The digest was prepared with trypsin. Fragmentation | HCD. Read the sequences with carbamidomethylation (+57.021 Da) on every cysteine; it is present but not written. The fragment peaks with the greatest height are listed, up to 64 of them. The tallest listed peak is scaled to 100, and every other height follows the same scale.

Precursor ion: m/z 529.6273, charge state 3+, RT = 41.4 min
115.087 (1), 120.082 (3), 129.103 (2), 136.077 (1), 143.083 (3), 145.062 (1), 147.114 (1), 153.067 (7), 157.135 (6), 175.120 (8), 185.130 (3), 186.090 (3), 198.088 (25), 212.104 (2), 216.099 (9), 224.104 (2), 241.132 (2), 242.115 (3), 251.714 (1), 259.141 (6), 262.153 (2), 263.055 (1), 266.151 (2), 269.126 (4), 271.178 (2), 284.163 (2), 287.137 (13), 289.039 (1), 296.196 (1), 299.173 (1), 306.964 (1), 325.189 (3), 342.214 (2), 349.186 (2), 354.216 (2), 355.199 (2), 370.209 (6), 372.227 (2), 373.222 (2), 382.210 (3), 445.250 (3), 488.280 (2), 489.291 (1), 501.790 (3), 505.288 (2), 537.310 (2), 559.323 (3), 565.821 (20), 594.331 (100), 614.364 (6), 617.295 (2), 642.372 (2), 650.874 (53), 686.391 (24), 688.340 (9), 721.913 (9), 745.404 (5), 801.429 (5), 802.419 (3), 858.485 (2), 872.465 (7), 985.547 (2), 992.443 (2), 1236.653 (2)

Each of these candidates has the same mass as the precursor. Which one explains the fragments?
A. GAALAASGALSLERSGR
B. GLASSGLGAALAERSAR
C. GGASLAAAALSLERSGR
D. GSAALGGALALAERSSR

D fits best. b and y ions that find a matching peak: 1 for A, 2 for B, 3 for C and 15 for D.

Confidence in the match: 99%
Interpreted peaks: 594.331 is y12^2; 650.874 is y13^2; 198.088 is b3-18; 686.391 is y14^2; 565.821 is y11^2; 287.137 is b4; 688.340 is y6-17; 216.099 is b3; 721.913 is y15^2; 175.120 is y1; 872.465 is y8-17; 259.141 is a4; 157.135 is int(AL-28); 801.429 is y7-17; 269.126 is b4-18; 186.090 is int(GGA); 185.130 is int(AL); 445.250 is y8^2; 501.790 is y9^2; 382.210 is b5-18; 143.083 is int(AA); 537.310 is y10^2; 985.547 is y9-17; 505.288 is y4; 262.153 is y2; 349.186 is y3; 299.173 is int(ALGG); 145.062 is b2; 115.087 is int(AA-28)